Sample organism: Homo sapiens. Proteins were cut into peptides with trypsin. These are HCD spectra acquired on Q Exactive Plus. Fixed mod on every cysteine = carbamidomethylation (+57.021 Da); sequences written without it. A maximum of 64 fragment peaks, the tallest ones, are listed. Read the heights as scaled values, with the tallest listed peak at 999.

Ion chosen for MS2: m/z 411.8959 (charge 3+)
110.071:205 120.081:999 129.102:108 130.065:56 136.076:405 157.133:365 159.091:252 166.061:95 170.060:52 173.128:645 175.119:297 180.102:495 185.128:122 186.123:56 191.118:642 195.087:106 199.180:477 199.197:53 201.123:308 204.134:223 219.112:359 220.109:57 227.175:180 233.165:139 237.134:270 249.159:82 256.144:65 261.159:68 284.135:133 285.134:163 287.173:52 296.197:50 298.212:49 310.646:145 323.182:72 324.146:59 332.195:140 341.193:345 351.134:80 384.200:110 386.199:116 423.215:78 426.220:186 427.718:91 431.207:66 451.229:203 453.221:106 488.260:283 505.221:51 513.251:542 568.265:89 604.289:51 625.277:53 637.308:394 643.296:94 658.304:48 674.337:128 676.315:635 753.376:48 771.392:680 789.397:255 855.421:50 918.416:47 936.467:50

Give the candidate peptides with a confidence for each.
LLAFLYSGGHR, probability 0.99

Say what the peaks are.
175.119 y1
426.220 y4
513.251 y5
676.315 y6
789.397 y7
936.467 y8
227.175 b2
298.212 b3
658.304 y6-H2O
771.392 y7-H2O
386.199 y7-H2O 2+
199.180 a2
332.195 internal-LAF
110.071 immonium H
120.081 immonium F
136.076 immonium Y

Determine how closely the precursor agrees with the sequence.
The error is -0.6 ppm, given a calculated m/z of 411.8961.

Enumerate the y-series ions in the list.
y1, y4, y5, y6, y7 and y8.